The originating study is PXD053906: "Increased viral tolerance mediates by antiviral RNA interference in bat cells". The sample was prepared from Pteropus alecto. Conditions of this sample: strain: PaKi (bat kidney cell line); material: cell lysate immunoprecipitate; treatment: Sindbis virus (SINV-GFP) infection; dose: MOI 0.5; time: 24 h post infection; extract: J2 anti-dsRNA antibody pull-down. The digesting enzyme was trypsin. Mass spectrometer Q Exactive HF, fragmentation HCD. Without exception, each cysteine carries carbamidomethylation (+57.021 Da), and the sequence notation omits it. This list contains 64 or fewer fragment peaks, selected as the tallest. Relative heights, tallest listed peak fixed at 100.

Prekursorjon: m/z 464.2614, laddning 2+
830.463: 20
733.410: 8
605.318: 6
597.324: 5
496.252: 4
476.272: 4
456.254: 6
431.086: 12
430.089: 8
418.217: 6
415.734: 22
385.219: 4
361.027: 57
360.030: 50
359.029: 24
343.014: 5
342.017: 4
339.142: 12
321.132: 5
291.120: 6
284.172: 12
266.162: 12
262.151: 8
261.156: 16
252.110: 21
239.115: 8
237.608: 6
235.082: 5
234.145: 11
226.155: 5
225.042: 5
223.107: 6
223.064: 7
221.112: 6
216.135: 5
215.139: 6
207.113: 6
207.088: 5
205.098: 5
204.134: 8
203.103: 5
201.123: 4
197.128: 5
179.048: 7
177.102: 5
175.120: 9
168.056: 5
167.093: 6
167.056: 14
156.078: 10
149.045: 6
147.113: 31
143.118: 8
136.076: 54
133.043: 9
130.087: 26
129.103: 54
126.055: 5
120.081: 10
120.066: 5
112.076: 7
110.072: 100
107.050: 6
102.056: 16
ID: KEPEPISK - low
Fragment assignments:
129.103  y1-H2O
147.113  y1
130.087  y1-NH3
102.056  immonium E
234.145  y2
216.135  y2-H2O